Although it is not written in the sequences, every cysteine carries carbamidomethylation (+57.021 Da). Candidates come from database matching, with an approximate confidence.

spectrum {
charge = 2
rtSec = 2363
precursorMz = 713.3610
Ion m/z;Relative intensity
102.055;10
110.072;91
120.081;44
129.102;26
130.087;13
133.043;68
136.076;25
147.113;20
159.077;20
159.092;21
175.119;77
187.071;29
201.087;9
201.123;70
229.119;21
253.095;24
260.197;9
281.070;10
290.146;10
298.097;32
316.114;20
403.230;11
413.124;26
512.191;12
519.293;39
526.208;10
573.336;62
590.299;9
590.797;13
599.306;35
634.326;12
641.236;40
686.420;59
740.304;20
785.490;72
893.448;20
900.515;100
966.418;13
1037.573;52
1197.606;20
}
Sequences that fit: {"DICHDVLGLLDR": 0.99}
Modifications: only the fixed ones
Monoisotopic mass: 1424.7082 Da
Error: -0.5 ppm
Matched intensity: 76%
Backbone bonds with an ion: 9 of 11
From protein: Uncharacterized protein (M514_22610, A0A085N6Y4)
Organism: Trichuris suis
Precursor neutral mass: 1424.707 Da
Residues the ladder does not order: D1-I2, G8-L9
Peak identities:
110.072,immonium H
133.043,immonium C(cam)
175.119,y1
201.123,a2
229.119,b2
253.095,internal HD
290.146,y2
298.097,internal CH
403.230,y3
413.124,internal CHD
512.191,internal CHDV
519.293,y9++
526.208,b4
573.336,y5
590.299,y10-H2O++
590.797,y10-NH3++
599.306,y10++
641.236,b5
686.420,y6
740.304,b6
785.490,y7
900.515,y8
1037.573,y9
1197.606,y10

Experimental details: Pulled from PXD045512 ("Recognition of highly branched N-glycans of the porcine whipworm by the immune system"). Sample from Trichuris suis. The study characterises N-glycans of the porcine whipworm Trichuris suis and tests their recognition by lectins, C-reactive protein and infected pig sera using a natural glycan microarray. The deposited LC-MS/MS run is a proteomic identification of a selected SDS-PAGE gel band from worm material. SDS-PAGE band excised, reduced, alkylated, in-gel trypsin digestion; nano-LC on Acclaim PepMap C18 (25 cm) with acetonitrile/formic acid gradient; Q Exactive HF Orbitrap, positive mode, top-10 HCD data-dependent acquisition. Peptides were produced with trypsin as the protease.